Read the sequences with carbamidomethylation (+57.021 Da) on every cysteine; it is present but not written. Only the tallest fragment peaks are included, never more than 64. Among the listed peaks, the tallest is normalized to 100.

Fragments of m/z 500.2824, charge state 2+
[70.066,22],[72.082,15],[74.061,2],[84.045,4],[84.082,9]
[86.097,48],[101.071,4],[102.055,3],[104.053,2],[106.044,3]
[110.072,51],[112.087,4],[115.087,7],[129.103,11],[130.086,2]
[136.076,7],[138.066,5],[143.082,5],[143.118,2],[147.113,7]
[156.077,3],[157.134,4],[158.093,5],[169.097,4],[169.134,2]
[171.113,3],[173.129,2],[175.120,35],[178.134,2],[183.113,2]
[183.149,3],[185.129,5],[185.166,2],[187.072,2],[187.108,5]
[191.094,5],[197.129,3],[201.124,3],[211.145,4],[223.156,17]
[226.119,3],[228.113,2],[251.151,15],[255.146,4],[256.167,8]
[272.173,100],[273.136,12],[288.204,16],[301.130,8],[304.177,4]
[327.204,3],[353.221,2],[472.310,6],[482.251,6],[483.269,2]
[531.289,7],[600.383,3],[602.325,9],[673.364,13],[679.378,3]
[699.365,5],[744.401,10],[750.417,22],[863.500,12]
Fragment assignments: y1 175.120; y5 531.289; y6 602.325; y7 673.364; y8 744.401; b2 143.082; b3 256.167; b4 327.204; y1-NH3 158.093; a2 115.087; imm L/I 86.097; imm R-NH3 112.087
Call: AALAAAGLADR (0.99)
Calculated mass: 998.5509 Da | Precursor error: -0.6 ppm | Explained intensity: 26% | Cleavages seen: 6 of 10 | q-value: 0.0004 | From protein: Carminomycin 4-O-methyltransferase (dnrK, A0ABY3ZBH5) | Protein positions: 209-219 | Measured neutral mass: 998.550 Da | Order not shown by the fragments: G7-D10

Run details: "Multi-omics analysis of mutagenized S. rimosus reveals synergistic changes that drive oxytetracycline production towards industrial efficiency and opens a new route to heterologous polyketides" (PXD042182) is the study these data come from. Taxonomy: Streptomyces rimosus subsp. rimosus. Conditions of this sample: material: cells. The protease here was trypsin. Mass spectrometer: Q Exactive HF. The peak lists were processed by MaxQuant, which moves fragments of known charge to their 1+ m/z.